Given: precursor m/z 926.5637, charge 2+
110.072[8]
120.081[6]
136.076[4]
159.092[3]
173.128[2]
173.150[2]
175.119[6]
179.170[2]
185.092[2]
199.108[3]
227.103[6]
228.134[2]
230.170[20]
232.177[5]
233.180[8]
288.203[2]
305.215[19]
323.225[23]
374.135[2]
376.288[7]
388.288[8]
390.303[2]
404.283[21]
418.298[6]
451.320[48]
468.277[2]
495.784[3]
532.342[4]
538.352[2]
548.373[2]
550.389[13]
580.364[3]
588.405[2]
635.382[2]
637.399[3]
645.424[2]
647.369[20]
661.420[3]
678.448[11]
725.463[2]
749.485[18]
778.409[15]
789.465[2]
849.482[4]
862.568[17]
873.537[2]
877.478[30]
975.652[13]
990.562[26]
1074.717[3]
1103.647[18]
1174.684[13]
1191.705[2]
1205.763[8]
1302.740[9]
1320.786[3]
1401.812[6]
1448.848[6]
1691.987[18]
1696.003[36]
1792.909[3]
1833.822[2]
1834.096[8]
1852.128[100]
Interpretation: [+304.2071]-VQDMVILAQVK[+304.2071]
Conf.: 99%
Close rivals: none close
Modified residues: a TMTpro tag on the N-terminus and a TMTpro tag on K11; Elemental formula: C71[13C]14H148N16[15N]4O22S; Calculated mass: 1851.1149 Da; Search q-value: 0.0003; Order not fixed by the main ion series: none
Fragment annotation: 451.320 is y1, 550.389 is y2, 678.448 is y3, 749.485 is y4, 862.568 is y5, 975.652 is y6, 1074.717 is y7, 1205.763 is y8, 1320.786 is y9, 1448.848 is y10, 404.283 is b1, 532.342 is b2, 647.369 is b3, 778.409 is b4, 877.478 is b5, 990.562 is b6, 1103.647 is b7, 1174.684 is b8, 1302.740 is b9, 1401.812 is b10, 661.420 is y3-NH3, 376.288 is a1, 849.482 is a5, 1852.128 is precursor, 228.134 is QV internal, 305.215 is intact tag

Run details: The sample derives from Python bivittatus. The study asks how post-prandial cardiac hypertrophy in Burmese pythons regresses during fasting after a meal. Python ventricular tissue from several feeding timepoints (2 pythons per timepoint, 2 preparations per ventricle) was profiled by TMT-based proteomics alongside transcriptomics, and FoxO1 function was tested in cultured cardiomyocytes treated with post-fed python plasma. Sample conditions: material: heart ventricle tissue; mixed: pooled feeding timepoints (TMT multiplex). Digested with trypsin. Instrument: Q Exactive HF-X. Fragments with a clear isotope pattern were recalculated as singly charged ions.